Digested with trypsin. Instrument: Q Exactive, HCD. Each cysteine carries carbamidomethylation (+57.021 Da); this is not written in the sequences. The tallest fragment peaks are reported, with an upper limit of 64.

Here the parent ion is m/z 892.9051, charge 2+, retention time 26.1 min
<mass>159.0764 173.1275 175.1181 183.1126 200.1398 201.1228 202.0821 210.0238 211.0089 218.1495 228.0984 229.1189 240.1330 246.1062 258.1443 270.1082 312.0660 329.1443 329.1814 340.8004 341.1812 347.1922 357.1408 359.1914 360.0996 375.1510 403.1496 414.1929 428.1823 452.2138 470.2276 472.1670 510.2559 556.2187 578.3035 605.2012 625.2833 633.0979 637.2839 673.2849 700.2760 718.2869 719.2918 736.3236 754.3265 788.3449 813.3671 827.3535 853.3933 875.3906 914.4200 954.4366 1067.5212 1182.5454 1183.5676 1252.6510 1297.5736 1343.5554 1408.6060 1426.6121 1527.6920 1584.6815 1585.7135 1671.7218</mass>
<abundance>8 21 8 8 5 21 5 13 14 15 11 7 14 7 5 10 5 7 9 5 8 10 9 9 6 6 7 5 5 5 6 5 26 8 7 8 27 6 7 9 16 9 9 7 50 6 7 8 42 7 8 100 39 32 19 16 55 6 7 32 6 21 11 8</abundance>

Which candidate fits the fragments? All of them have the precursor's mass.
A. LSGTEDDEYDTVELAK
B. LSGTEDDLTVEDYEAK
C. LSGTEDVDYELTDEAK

B, that is, LSGTEDDLTVEDYEAK. Matched b and y ions per candidate: 12 for A, 17 for B and 11 for C.

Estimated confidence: almost certain
Assigned peaks: 159.0764 int(GT) | 173.1275 a2 | 183.1126 b2-H2O | 200.1398 y2-H2O | 201.1228 b2 | 218.1495 y2 | 228.0984 int(SGT-H2O) | 229.1189 int(DL) | 240.1330 b3-H2O | 246.1062 int(SGT) | 258.1443 b3 | 329.1814 y3-H2O | 341.1812 b4-H2O | 347.1922 y3 | 359.1914 b4 | 375.1510 int(SGTE) | 470.2276 b5-H2O | 510.2559 y4 | 625.2833 y5 | 700.2760 b7-H2O | 718.2869 b7 | 754.3265 y6 | 813.3671 b8-H2O | 827.3535 y15-H2O²⁺ | 853.3933 y7 | 914.4200 b9-H2O | 954.4366 y8 | 1067.5212 y9 | 1182.5454 y10 | 1297.5736 y11 | 1408.6060 y12-H2O | 1426.6121 y12 | 1584.6815 y14 | 1671.7218 y15